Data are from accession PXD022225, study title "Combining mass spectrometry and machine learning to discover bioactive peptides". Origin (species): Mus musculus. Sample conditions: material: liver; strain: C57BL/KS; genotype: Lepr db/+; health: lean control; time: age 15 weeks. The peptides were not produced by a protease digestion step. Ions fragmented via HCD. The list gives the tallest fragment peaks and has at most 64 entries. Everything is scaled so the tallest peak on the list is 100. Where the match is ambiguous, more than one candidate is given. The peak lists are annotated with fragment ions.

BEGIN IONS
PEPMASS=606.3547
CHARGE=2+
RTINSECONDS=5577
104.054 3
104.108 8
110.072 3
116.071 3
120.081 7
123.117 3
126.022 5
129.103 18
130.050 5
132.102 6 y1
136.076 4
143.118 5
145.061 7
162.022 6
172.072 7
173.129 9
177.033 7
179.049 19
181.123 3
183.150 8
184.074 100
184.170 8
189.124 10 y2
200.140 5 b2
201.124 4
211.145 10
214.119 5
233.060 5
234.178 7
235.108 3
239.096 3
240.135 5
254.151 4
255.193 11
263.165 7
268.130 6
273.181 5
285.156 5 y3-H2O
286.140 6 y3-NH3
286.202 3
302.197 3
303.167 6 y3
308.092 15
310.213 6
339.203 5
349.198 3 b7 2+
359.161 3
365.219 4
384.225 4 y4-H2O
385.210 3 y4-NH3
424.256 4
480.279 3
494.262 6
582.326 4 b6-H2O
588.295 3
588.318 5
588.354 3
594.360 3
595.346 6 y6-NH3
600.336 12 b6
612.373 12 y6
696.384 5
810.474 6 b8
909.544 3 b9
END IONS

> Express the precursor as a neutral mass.
1210.695 Da, which is the difference m/z − 1.00728 multiplied by 2.

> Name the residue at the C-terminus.
Leucine or isoleucine, symbol L/I.

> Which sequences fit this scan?
  AKEASIPIVNGL (high)

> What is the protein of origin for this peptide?
Ornithine transcarbamylase, mitochondrial (Otc, P11725), residues 152 to 163.

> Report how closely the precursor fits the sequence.
Calculated m/z 606.3533 implies an error of +2.2 ppm.

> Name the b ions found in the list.
b2, b6, b7, b8 and b9.

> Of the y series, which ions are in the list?
y1, y2, y3 and y6.